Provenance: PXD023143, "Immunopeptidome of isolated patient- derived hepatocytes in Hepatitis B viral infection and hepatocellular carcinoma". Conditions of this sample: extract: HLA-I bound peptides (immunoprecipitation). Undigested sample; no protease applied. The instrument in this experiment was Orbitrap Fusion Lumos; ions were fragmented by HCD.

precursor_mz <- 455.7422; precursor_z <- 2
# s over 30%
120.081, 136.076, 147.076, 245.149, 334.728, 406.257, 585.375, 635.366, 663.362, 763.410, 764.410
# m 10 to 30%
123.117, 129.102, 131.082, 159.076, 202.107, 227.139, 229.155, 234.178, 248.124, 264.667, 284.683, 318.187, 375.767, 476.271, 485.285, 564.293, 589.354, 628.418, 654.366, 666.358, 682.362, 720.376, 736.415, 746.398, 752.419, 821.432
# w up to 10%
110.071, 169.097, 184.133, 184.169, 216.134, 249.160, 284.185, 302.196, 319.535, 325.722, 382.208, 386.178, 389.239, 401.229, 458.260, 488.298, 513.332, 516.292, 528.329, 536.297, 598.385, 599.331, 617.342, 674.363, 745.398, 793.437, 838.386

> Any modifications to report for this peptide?
No modification to report.

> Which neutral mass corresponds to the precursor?
909.470 Da, obtained as 2 × (m/z − 1.00728).

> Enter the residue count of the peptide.
Its length is 8 residues.

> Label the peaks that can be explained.
y2 = 147.076 | y3 = 248.124 | y6 = 666.358 | y7 = 763.410 | y7^2 = 382.208 | b3 = 401.229 | b4 = 564.293 | b5 = 663.362 | b6 = 764.410 | b7 = 821.432 | y7-18 = 745.398 | b6-18 = 746.398 | a4 = 536.297 | a5 = 635.366 | a6 = 736.415 | a7 = 793.437 | internal PRYV = 516.292 | internal PRYVT = 617.342 | internal PRYVTG = 674.363 | imm(F) = 120.081 | imm(Y) = 136.076

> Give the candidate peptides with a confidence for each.
1. FPRYVTGA | confident, 99%